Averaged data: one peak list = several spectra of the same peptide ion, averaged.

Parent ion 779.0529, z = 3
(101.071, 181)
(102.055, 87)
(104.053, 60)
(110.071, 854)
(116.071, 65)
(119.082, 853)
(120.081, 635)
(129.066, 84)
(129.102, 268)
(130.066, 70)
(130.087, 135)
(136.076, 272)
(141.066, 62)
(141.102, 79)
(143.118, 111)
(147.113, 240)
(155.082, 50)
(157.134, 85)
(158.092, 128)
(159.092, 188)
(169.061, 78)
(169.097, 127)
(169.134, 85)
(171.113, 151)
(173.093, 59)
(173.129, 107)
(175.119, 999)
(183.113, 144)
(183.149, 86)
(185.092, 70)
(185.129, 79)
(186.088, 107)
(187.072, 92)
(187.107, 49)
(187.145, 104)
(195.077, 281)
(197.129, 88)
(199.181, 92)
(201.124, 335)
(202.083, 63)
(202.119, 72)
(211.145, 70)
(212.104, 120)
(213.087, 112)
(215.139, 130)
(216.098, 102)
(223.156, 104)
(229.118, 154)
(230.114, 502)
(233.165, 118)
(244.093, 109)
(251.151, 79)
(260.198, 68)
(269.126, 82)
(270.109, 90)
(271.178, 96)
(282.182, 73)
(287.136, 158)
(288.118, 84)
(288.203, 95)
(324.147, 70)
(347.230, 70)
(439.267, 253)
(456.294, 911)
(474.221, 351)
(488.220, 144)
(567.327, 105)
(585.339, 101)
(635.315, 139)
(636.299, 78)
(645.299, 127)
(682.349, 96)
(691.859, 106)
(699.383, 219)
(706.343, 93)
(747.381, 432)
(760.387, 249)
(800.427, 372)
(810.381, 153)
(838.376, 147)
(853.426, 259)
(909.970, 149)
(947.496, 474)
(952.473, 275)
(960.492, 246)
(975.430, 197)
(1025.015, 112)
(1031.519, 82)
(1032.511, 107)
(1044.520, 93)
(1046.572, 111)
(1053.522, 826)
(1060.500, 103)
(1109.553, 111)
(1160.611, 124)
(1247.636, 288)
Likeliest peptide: TQGETLWHISNVFTNEPALR with a sodium ion in place of a proton (+21.982 Da); the site is not settled, probability 0.99
Protein match: Acetylornithine/succinyldiaminopimelate aminotransferase (argD, P18335)
Protein positions: 69-88
Organism: Escherichia coli
Peaks accounted for: imm(Q) = 101.07; imm(E) = 102.06; imm(H) = 110.07; imm(F) = 120.08; internal PA-CO = 141.10; internal AL-CO = 157.13; y1-NH3 = 158.09; imm(W) = 159.09; internal PA = 169.10; internal IS-CO = 173.13; y1 = 175.12; internal IS-H2O = 183.11; internal AL = 185.13; internal QG = 186.09; internal TL-CO = 187.15; internal TL-H2O = 197.13; internal IS = 201.12; internal SN = 202.08; a2 = 202.12; b2-H2O = 212.10; b2-NH3 = 213.09; internal TL = 215.14; internal TN = 216.10; internal HI-CO = 223.16; b2 = 230.11; internal NE = 244.09; internal HI = 251.15; b3-H2O = 269.13; b3-NH3 = 270.11; y2-NH3 = 271.18; internal PAL = 282.18; b3 = 287.14; y2 = 288.20; internal WH = 324.15; y4-NH3 = 439.27; y4 = 456.29; b8 2+ = 488.22; y5-H2O = 567.33; y5 = 585.34; b11-H2O 2+ = 636.30; b11 2+ = 645.30; y6-NH3 = 682.35; y6 = 699.38; y7 = 800.43; b14-NH3 2+ = 810.38; b7 = 838.38; y8 = 947.50; b8 = 975.43; y17 2+ = 1025.02; y18-H2O 2+ = 1044.52; y9 = 1046.57; y18 2+ = 1053.52; y10 = 1160.61; y11 = 1247.64

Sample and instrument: The analysed material came from Escherichia coli. Fragmentation used: HCD.